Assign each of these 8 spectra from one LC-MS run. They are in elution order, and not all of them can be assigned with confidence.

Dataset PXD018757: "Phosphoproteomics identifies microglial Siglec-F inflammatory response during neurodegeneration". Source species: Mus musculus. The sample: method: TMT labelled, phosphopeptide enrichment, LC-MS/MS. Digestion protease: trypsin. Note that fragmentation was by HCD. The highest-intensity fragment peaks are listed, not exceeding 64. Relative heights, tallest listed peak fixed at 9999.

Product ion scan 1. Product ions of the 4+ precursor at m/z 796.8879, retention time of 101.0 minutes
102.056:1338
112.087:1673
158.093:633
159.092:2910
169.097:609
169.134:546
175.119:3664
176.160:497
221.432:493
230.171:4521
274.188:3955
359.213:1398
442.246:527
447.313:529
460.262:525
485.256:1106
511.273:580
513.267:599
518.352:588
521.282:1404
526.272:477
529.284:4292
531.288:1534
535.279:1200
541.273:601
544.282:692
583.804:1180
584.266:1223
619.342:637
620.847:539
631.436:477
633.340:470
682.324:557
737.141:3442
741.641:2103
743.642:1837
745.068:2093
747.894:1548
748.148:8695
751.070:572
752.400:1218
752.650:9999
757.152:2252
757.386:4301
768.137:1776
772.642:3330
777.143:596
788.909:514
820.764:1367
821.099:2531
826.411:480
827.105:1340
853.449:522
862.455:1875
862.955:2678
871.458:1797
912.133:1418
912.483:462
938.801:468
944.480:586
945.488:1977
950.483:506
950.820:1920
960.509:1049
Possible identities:
1) (+229.16)-ETS(+79.97)PTRGEPVPAWEGK(+229.16)S(+79.97)PEQEVR - 95%
Marked peaks: {"y1 +R": 175.119, "y2 +V": 274.188, "y4 +QE": 531.288, "y6 +PE": 757.386, "b1 +(+229.16)-E": 359.213, "b2 +T": 460.262, "b8^2+": 584.266, "b10^2+ +PV": 682.324, "y1-17": 158.093, "y7-98": 826.411, "y9-98^2+": 620.847, "y13-98^2+": 862.455, "y15-98^2+": 960.509, "b2-18": 442.246, "b3-98": 529.284, "b8-98^2+": 535.279, "b9-98^2+": 583.804, "b10-98^2+": 633.340, "internal-PTRGE": 541.273, "Imm-E": 102.056, "Imm-R-17": 112.087, "Imm-W": 159.092, "whole tag": 230.171, "y13-98^2+ M+1": 862.955}

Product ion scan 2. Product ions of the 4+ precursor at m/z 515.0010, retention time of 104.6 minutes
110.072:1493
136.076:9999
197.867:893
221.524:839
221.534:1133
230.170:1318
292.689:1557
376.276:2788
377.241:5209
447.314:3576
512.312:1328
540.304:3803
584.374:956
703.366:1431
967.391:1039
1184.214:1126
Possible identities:
1) (+229.16)-FYYSSGSSS(+79.97)PTHAK(+229.16) - 35%
2) (+229.16)-FYYSSGS(+79.97)SSPTHAK(+229.16) - 15%
3) (+229.16)-FYYSS(+79.97)GSSSPTHAK(+229.16) - 15%
4) (+229.16)-FYYSSGSS(+79.97)SPTHAK(+229.16) - 15%
5) other - 20%
The peaks do not settle the modification site.
Marked peaks for the leading candidate: {"y1 +K(+229.16)": 376.276, "y2 +A": 447.314, "y3 +H": 584.374, "y3^2+": 292.689, "b1 +(+229.16)-F": 377.241, "b2 +Y": 540.304, "b3 +Y": 703.366, "a2": 512.312, "Imm-H": 110.072, "Imm-Y": 136.076, "whole tag": 230.170}

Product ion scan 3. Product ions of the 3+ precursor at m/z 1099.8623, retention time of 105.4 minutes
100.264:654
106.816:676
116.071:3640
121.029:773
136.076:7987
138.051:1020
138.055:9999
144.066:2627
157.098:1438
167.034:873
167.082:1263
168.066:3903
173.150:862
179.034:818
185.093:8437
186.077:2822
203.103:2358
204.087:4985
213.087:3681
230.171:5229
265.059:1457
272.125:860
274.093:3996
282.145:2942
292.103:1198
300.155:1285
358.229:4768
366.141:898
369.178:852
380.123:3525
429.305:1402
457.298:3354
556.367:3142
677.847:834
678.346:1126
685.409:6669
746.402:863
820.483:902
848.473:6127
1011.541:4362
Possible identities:
1) (+229.16)-QVVEYYASQGISPGAPRPSTPAM(+15.99)T(+79.97)PSPSP - 25%
2) (+229.16)-QVVEYYASQGIS(+79.97)PGAPRPSTPAM(+15.99)TPSPSP - 20%
3) (+229.16)-QVVEYYASQGISPGAPRPST(+79.97)PAM(+15.99)TPSPSP - 20%
4) (+229.16)-QVVEYYAS(+79.97)QGISPGAPRPSTPAM(+15.99)TPSPSP - 10%
5) other - 25%
The peaks do not settle the modification site.
Marked peaks for the leading candidate: {"y1 +P": 116.071, "y2 +S": 203.103, "y3 +P": 300.155, "b1 +(+229.16)-Q": 358.229, "b2 +V": 457.298, "b3 +V": 556.367, "b4 +E": 685.409, "b5 +Y": 848.473, "b6 +Y": 1011.541, "y2-18": 185.093, "y3-18": 282.145, "y4-18": 369.178, "a2": 429.305, "a5": 820.483, "internal-SPS": 272.125, "Imm-Y": 136.076, "whole tag": 230.171}

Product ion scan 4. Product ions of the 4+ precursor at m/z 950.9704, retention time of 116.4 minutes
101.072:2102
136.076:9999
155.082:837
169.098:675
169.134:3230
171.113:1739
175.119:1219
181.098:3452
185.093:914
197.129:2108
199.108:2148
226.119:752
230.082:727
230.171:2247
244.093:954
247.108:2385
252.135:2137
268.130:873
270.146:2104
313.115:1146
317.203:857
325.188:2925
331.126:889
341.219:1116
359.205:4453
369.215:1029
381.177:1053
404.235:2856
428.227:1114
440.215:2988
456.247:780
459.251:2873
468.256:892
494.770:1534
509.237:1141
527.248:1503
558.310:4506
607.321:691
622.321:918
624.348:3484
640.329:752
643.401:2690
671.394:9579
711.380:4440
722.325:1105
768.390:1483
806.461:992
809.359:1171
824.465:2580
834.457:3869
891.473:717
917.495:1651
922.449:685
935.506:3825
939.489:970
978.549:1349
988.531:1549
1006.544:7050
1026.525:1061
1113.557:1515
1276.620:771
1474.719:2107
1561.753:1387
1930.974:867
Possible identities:
1) (+229.16)-SSPGLYTAPVQDSLQPTAVSPTYSSDISPVS(+79.97)PSR - 99%
Marked peaks: {"y1 +R": 175.119, "y3 +PS": 359.205, "y6 +PVS(+79.97)": 722.325, "y7 +S": 809.359, "y8 +I": 922.449, "b1 +(+229.16)-S": 317.203, "b2 +S": 404.235, "b4 +PG": 558.310, "b5 +L": 671.394, "b6 +Y": 834.457, "b7 +T": 935.506, "b8 +A": 1006.544, "y4-98": 428.227, "y6-98": 624.348, "y7-98": 711.380, "y8-98": 824.465, "y9-98": 939.489, "y10-98": 1026.525, "y11-98": 1113.557, "y12-98": 1276.620, "y14-98": 1474.719, "y15-98": 1561.753, "b7-18": 917.495, "b8-18": 988.531, "a5": 643.401, "a6": 806.461, "a8": 978.549, "internal-PG": 155.082, "internal-AP": 169.098, "internal-PV-28": 169.134, "internal-GL": 171.113, "internal-PT-18": 181.098, "internal-SP": 185.093, "internal-PV": 197.129, "internal-PT": 199.108, "internal-QP": 226.119, "internal-QD": 244.093, "internal-TAP-18": 252.135, "internal-TAP": 270.146, "internal-QDS-18": 313.115, "internal-PVQ": 325.188, "internal-QDS": 331.126, "internal-TAPV": 369.215, "internal-PVQD": 440.215, "internal-PTAVS": 456.247, "internal-PVQDS": 527.248, "internal-PVQDSL": 640.329, "Imm-Q": 101.072, "Imm-Y": 136.076, "whole tag": 230.171}

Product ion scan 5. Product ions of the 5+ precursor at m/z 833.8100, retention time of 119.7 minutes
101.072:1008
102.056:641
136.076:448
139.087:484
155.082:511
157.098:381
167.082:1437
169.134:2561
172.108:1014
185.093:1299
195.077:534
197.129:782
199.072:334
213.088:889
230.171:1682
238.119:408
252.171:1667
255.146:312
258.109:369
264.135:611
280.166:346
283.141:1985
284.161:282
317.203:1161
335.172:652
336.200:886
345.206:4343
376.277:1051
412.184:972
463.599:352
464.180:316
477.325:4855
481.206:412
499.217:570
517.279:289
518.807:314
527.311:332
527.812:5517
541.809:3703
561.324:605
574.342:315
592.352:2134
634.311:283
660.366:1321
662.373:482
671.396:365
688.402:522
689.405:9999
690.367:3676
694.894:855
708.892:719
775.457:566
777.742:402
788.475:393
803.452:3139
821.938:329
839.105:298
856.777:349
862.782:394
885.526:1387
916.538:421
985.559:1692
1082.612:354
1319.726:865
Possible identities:
1) (+229.16)-SPFEIIS(+79.97)PPASPPEM(+15.99)TGQRVPSAPGQES(+79.97)PVPDTK(+229.16) - 45%
2) (+229.16)-SPFEIIS(+79.97)PPAS(+79.97)PPEM(+15.99)TGQRVPSAPGQESPVPDTK(+229.16) - 35%
3) (+229.16)-SPFEIIS(+79.97)PPASPPEM(+15.99)TGQRVPS(+79.97)APGQESPVPDTK(+229.16) - 5%
4) other - 15%
The peaks do not settle the modification site.
Marked peaks for the leading candidate: {"y1 +K(+229.16)": 376.277, "y2 +T": 477.325, "y3 +D": 592.352, "y4 +P": 689.405, "y4^2+": 345.206, "y5 +V": 788.475, "y6 +P": 885.526, "b1 +(+229.16)-S": 317.203, "b3 +PF": 561.324, "b4 +E": 690.367, "b5 +I": 803.452, "b6 +I": 916.538, "y3-18": 574.342, "y4-18": 671.396, "y4-18^2+": 336.200, "b7-98": 985.559, "b8-98": 1082.612, "a4": 662.373, "a5": 775.457, "internal-PG": 155.082, "internal-SP-28": 157.098, "internal-SP-18": 167.082, "internal-VP-28": 169.134, "internal-SP": 185.093, "internal-VP": 197.129, "internal-PD": 213.088, "internal-QE": 258.109, "internal-PGQ": 283.141, "internal-VPS": 284.161, "internal-PGQE": 412.184, "Imm-Q": 101.072, "Imm-E": 102.056, "whole tag": 230.171}

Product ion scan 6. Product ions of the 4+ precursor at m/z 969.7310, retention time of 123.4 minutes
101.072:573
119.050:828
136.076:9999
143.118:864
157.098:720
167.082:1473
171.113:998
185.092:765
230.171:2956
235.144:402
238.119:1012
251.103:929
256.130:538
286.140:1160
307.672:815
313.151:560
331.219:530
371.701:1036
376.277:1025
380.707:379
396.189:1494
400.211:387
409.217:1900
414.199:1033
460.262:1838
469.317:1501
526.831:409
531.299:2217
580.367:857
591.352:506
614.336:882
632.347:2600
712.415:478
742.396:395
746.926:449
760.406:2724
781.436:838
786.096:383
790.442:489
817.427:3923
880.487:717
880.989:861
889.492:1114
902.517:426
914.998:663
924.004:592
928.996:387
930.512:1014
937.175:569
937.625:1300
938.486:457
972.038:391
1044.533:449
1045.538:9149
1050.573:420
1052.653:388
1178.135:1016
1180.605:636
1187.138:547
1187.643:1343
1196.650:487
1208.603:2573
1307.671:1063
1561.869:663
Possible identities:
1) (+229.16)-TEATQGLDYVPSAGTIS(+79.97)PTSS(+79.97)LEEDK(+229.16)GFK(+229.16) - 70%
2) (+229.16)-TEATQGLDYVPS(+79.97)AGTISPTSS(+79.97)LEEDK(+229.16)GFK(+229.16) - 10%
3) (+229.16)-TEATQGLDYVPSAGT(+79.97)ISPTSS(+79.97)LEEDK(+229.16)GFK(+229.16) - 5%
4) (+229.16)-TEATQGLDYVPSAGTIS(+79.97)PTS(+79.97)SLEEDK(+229.16)GFK(+229.16) - 5%
The peaks do not settle the modification site.
Marked peaks for the leading candidate: {"y1 +K(+229.16)": 376.277, "y3 +GF": 580.367, "y4 +K(+229.16)": 937.625, "y4^2+": 469.317, "y5 +D": 1052.653, "y5^2+": 526.831, "y6^2+ +E": 591.352, "y8^2+ +LE": 712.415, "y12^2+": 938.486, "b1 +(+229.16)-T": 331.219, "b2 +E": 460.262, "b3 +A": 531.299, "b4 +T": 632.347, "b5 +Q": 760.406, "b6 +G": 817.427, "b7 +L": 930.512, "b8 +D": 1045.538, "b9 +Y": 1208.603, "b10 +V": 1307.671, "y9-98^2+": 746.926, "y10-98^2+": 790.442, "y12-98^2+": 889.492, "b4-18": 614.336, "b5-18": 742.396, "a7": 902.517, "a9": 1180.605, "internal-GL-28": 143.118, "internal-PS-28": 157.098, "internal-PS-18": 167.082, "internal-GL": 171.113, "internal-PS": 185.092, "internal-PSA-18": 238.119, "internal-PSA": 256.130, "internal-GLD": 286.140, "internal-PSAG": 313.151, "internal-QGLD": 414.199, "Imm-Q": 101.072, "Imm-Y": 136.076, "whole tag": 230.171}

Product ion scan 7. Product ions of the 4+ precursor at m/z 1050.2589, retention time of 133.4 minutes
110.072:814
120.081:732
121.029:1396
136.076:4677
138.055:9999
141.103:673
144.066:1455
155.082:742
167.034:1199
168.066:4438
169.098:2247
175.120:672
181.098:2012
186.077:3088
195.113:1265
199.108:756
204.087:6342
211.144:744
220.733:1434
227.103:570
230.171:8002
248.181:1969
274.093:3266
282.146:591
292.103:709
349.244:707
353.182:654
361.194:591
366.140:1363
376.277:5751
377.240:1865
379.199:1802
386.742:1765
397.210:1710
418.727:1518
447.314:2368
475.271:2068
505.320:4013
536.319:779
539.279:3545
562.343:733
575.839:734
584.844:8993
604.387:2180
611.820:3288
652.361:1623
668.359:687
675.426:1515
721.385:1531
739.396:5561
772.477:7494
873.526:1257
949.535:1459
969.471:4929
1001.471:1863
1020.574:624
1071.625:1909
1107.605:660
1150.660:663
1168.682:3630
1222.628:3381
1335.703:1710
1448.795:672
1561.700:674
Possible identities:
1) (+229.16)-GHDLSPLASDILTNTS(+79.97)GSM(+15.99)DEGDDYLPPTTPAVEK(+229.16) - 30%
2) (+229.16)-GHDLSPLASDILTNTSGS(+79.97)M(+15.99)DEGDDYLPPTTPAVEK(+229.16) - 25%
3) (+229.16)-GHDLSPLASDILT(+79.97)NTSGSM(+15.99)DEGDDYLPPTTPAVEK(+229.16) - 20%
4) (+229.16)-GHDLSPLASDILTNT(+79.97)SGSM(+15.99)DEGDDYLPPTTPAVEK(+229.16) - 20%
The peaks do not settle the modification site.
Marked peaks for the leading candidate: {"y1 +K(+229.16)": 376.277, "y2 +E": 505.320, "y3 +V": 604.387, "y4 +A": 675.426, "y5 +P": 772.477, "y5^2+": 386.742, "y6 +T": 873.526, "y8 +PT": 1071.625, "y8^2+": 536.319, "y9 +P": 1168.682, "y9^2+": 584.844, "b3 +(+229.16)-GHD": 539.279, "b4 +L": 652.361, "b5 +S": 739.396, "b6^2+ +P": 418.727, "b7 +L": 949.535, "b7^2+": 475.271, "b8 +A": 1020.574, "b9 +S": 1107.605, "b10 +D": 1222.628, "b10^2+": 611.820, "b11 +I": 1335.703, "b11^2+": 668.359, "b12 +L": 1448.795, "y9-18": 1150.660, "y9-18^2+": 575.839, "b5-18": 721.385, "b5-18^2+": 361.194, "internal-PA-28": 141.103, "internal-PA": 169.098, "internal-PT-18": 181.098, "internal-PP": 195.113, "internal-PT": 199.108, "internal-PL": 211.144, "internal-PPTT": 397.210, "Imm-H": 110.072, "Imm-Y": 136.076, "whole tag": 230.171}

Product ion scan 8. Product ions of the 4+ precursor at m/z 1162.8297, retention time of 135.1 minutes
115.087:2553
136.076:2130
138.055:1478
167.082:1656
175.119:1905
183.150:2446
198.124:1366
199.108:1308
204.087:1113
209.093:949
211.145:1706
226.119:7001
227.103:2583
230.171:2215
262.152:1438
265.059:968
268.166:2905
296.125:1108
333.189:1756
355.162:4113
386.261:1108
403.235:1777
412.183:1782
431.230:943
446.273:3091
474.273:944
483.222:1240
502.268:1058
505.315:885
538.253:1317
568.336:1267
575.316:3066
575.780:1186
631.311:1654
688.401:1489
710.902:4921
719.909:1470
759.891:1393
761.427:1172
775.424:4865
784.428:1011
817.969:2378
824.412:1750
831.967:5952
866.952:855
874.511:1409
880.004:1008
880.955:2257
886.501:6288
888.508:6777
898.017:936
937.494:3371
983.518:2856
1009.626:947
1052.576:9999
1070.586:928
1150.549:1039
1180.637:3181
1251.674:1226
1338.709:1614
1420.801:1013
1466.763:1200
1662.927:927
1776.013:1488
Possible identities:
1) (+229.16)-GVHK(+229.16)EGS(+79.97)LGDELLPLGYAEPEPQEGASAGAPS(+79.97)PTLELASR - 90%
Marked peaks: {"y1 +R": 175.119, "y2 +S": 262.152, "y3 +A": 333.189, "y4 +L": 446.273, "y5 +E": 575.316, "y6 +L": 688.401, "y8 +PT": 886.501, "y10 +PS(+79.97)": 1150.549, "y10^2+": 575.780, "b2 +(+229.16)-GV": 386.261, "b5 +HK(+229.16)E": 1009.626, "b5^2+": 505.315, "b10^2+": 759.891, "b11^2+ +E": 824.412, "b12^2+ +L": 880.955, "b13^2+ +L": 937.494, "y10-98": 1052.576, "y12-98": 1180.637, "y13-98": 1251.674, "y14-98": 1338.709, "y16-98": 1466.763, "b7-98^2+": 568.336, "b10-98": 1420.801, "b10-98^2+": 710.902, "b11-98^2+": 775.424, "b12-98": 1662.927, "b12-98^2+": 831.967, "b13-98": 1776.013, "b13-98^2+": 888.508, "internal-LP-28": 183.150, "internal-PQ-28": 198.124, "internal-PT": 199.108, "internal-EP-18": 209.093, "internal-LP": 211.145, "internal-PQ": 226.119, "internal-EP": 227.103, "internal-PS(+79.97)": 265.059, "internal-PLG": 268.166, "internal-EPQ": 355.162, "internal-PQEG": 412.183, "internal-PLGY": 431.230, "internal-PQEGA": 483.222, "internal-PLGYA": 502.268, "internal-PLGYAE": 631.311, "Imm-Y": 136.076, "whole tag": 230.171}